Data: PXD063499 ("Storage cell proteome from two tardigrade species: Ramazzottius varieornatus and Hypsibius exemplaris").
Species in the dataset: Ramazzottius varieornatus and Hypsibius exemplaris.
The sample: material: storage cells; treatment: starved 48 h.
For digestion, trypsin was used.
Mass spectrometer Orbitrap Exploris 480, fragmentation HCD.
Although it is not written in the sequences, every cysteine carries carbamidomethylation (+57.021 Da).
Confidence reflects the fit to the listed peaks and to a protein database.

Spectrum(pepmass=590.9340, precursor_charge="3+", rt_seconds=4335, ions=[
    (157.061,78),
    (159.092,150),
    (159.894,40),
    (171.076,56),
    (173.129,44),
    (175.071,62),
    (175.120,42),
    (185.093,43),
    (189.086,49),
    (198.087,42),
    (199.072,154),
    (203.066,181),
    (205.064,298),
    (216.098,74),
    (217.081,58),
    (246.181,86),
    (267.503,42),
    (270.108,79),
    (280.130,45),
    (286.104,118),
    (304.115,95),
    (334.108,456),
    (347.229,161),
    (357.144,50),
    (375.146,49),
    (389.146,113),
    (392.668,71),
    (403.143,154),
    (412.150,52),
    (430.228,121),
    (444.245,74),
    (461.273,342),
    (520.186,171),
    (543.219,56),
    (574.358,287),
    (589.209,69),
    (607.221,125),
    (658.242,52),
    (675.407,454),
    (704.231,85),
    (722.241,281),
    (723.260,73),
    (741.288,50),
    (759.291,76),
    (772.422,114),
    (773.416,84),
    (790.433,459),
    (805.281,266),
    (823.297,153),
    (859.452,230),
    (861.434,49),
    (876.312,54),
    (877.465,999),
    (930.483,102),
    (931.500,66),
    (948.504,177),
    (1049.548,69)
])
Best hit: M[Oxidation]GEWSDTASDTLNTVK - 0.99
Monoisotopic mass: 1769.7778 Da | Mass error: +1.3 ppm | Share of listed intensity explained: 86% | Backbone bonds with an ion: 13 of 15 | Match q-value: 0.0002 | Protein match: LEA7 (RvY_01467-1, A0A1D1UMH5) | Measured neutral mass: 1769.780 Da | Order taken from the database: M1-G2, V15-K16
Ions assigned: 159.09 imm. W, 175.07 internal SD-CO, 189.09 internal DT-CO, 198.09 internal NT-H2O, 199.07 internal DT-H2O, 203.07 internal SD, 205.06 b2, 216.10 internal NT, 217.08 internal DT, 246.18 y2, 270.11 b3-CH4SO, 286.10 internal SDT-H2O, 304.12 internal SDT, 334.11 b3, 347.23 y3, 389.15 internal WSD, 430.23 y8-H2O++, 444.25 y4-NH3, 461.27 y4, 520.19 b4, 543.22 b5-CH4SO, 574.36 y5, 589.21 b5-H2O, 607.22 b5, 675.41 y6, 704.23 b6-H2O, 722.24 b6, 772.42 y7-H2O, 773.42 y7-NH3, 790.43 y7, 805.28 b7-H2O, 823.30 b7, 859.45 y8-H2O, 876.31 b8-H2O, 877.47 y8, 930.48 y9-H2O, 948.50 y9, 1049.55 y10